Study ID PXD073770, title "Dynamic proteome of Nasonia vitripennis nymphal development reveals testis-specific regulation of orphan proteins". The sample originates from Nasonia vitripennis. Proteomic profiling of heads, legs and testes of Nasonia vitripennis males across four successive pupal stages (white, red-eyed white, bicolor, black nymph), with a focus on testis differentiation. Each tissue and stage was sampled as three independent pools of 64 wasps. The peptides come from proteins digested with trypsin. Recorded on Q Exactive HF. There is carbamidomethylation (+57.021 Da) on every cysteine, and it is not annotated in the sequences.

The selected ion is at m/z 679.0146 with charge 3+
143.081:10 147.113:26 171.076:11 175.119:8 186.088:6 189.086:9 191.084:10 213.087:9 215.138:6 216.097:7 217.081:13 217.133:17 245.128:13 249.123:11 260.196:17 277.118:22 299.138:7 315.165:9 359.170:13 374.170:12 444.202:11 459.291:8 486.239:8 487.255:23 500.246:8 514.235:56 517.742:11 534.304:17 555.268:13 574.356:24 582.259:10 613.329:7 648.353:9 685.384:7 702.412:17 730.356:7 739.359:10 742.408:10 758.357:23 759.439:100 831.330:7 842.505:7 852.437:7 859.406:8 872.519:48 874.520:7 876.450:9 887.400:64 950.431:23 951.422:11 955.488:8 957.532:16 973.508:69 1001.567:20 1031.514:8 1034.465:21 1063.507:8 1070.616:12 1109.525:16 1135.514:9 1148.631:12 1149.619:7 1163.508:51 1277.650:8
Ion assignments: 147.11 y1, 260.20 y2, 574.36 y5, 702.41 y6, 759.44 y7, 872.52 y8, 1001.57 y9, 1148.63 y10, 514.24 b4, 758.36 b6, 887.40 b7, 444.20 b7²⁺, 1034.47 b8, 517.74 b8²⁺, 1163.51 b9, 582.26 b9²⁺, 685.38 y6-NH3, 742.41 y7-NH3, 486.24 a4, 859.41 a7, 1135.51 a9, 186.09 internal GQ, 216.10 internal QS, 217.13 internal PF-CO, 245.13 internal PF, 249.12 internal FE-CO, 277.12 internal FE, 315.17 internal SQV, 374.17 internal PFE
Peptide call: DRNQPFEFELGQSQVIK
Assignment confidence: firm, 99%
Lower-ranked matches: none found
Modified residues: none; Chemical formula: C90H139N25O29; Bonds covered: 10 of 16; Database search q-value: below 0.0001; Observed mass: 2034.022 Da; Stretches of unproven order: D1-Q4, P5-F6, S13-V15
Likely interfering peptide: M(ox)KGPIYDEIPDLNPVYR, 3+, precursor 679.34. Ions: 175.12 y1, 534.30 y4, 876.45 y7, 950.43 b8, 973.51 y8, 1063.51 b9